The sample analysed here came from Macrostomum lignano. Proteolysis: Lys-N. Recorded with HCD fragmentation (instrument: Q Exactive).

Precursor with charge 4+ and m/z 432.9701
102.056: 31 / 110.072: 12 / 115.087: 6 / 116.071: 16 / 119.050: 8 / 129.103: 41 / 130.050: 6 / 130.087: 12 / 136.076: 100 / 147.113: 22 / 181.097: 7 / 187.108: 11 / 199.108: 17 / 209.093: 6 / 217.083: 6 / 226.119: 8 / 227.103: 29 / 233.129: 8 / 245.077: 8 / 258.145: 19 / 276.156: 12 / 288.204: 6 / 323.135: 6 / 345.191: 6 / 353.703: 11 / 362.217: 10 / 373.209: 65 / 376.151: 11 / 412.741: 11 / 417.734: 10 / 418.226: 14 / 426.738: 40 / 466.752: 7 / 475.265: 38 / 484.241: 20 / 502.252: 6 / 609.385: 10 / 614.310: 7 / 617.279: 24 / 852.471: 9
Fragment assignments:
* 147.11 = y1 +K
* 276.16 = y2 +E
* 373.21 = y3 +P
* 187.11 = y3^2+
* 502.25 = y4 +E
* 617.28 = y5 +D
* 609.39 = b5
* 362.22 = b6^2+ +N
* 852.47 = b7 +E
* 426.74 = b7^2+
* 475.27 = b8^2+ +P
* 614.31 = b10^2+ +YD
* 129.10 = y1-H2O
* 130.09 = y1-NH3
* 258.15 = y2-H2O
* 484.24 = y4-H2O
* 353.70 = b6-NH3^2+
* 417.73 = b7-H2O^2+
* 418.23 = b7-NH3^2+
* 466.75 = b8-NH3^2+
* 199.11 = internal EP-CO
* 209.09 = internal EP-H2O
* 217.08 = internal DE-CO
* 226.12 = internal PQ
* 227.10 = internal EP
* 245.08 = internal DE
* 376.15 = internal PYD
* 102.06 = imm(E)
* 136.08 = imm(Y)
Likeliest peptide: KRVPQNEPYDEPEK
Confidence in the match: confident, 99%
Other contenders: none close
Modifications: none
Chemical formula: C75H117N21O26
Matched intensity: 87%
Cleavages seen: 9 of 13
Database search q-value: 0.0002
Neutral mass: 1727.851 Da
Order taken from the database: K1-Q5